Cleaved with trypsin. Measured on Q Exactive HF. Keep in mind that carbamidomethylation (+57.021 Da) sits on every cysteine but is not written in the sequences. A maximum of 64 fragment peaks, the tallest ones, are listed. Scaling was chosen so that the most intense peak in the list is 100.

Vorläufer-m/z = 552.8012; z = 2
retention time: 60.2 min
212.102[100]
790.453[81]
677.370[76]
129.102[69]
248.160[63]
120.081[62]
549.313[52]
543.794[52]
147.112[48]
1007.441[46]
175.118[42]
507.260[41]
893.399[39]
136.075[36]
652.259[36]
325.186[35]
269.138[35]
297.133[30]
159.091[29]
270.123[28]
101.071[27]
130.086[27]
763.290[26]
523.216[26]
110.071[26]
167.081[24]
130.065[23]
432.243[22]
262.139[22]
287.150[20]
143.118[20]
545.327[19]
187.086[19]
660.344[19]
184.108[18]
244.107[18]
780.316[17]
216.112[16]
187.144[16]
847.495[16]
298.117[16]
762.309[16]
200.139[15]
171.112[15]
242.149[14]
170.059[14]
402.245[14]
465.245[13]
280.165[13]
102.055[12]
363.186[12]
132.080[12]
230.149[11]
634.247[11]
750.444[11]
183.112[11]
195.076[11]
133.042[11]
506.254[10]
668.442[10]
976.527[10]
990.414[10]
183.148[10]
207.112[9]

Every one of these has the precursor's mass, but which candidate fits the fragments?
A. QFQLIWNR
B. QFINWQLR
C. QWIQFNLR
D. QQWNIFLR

Chosen: C (QWIQFNLR). Compare the matched b and y ions: 2 for A, 2 for B, 6 for C and 2 for D.

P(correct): 0.99
Identified fragments:
  101.071 a1
  120.081 immonium F
  159.091 immonium W
  175.118 y1
  287.150 a2
  297.133 b2-H2O
  298.117 b2-NH3
  402.245 y3
  543.794 precursor-H2O^2
  549.313 y4
  660.344 y5-NH3
  677.370 y5
  790.453 y6
  976.527 y7